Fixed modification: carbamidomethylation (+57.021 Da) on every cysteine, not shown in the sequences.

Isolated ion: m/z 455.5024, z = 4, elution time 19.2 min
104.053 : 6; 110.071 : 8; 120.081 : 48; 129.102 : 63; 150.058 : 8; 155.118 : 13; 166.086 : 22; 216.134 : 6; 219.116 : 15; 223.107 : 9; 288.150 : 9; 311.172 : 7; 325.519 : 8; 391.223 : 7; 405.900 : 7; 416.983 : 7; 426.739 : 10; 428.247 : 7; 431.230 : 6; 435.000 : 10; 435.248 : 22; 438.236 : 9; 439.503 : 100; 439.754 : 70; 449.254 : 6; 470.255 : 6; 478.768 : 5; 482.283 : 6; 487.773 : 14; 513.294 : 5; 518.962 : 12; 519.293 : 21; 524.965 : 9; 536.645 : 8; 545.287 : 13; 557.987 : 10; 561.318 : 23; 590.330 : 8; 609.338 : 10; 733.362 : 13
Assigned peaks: imm M = 104.053 | imm H = 110.071 | imm F = 120.081 | y1 = 166.086 | a2 = 219.116 | y2 = 223.107 | y5++ = 288.150 | b3-CH4SO = 311.172 | y9+++ = 325.519 | y8++ = 431.230 | y4 = 438.236 | precursor-CH4SO++++ = 439.503 | precursor-CH4SO++++ M+1 = 439.754 | y12+++ = 449.254 | y9-H2O++ = 478.768 | y13+++ = 482.283 | y9++ = 487.773 | y14+++ = 524.965 | y10++ = 545.287 | y15+++ = 557.987 | y11++ = 609.338 | y7 = 733.362
Likeliest peptide: M(ox)VQVKKDLKTGHSKGF, 99%
Calculated mass: 1817.9822 Da
Cleavages seen: 13 of 15
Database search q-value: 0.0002
From protein: TAR DNA-binding protein 43 (TARDBP, Q13148)
Protein positions: 132-147
Protein's organism: Homo sapiens
Measured neutral mass: 1817.980 Da
Residues the ladder does not order: T10-G11, S13-K14

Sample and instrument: The sample was obtained from Homo sapiens. Conditions of this sample: material: prefrontal cortex, sarkosyl-insoluble filament extract; clinical group: FTLD-TDP type C; extract: sarkosyl-insoluble, chymotrypsin digest; fraction: 4. Enzyme: chymotrypsin. The fragmentation method was HCD, and the measurements were made on Q Exactive Plus.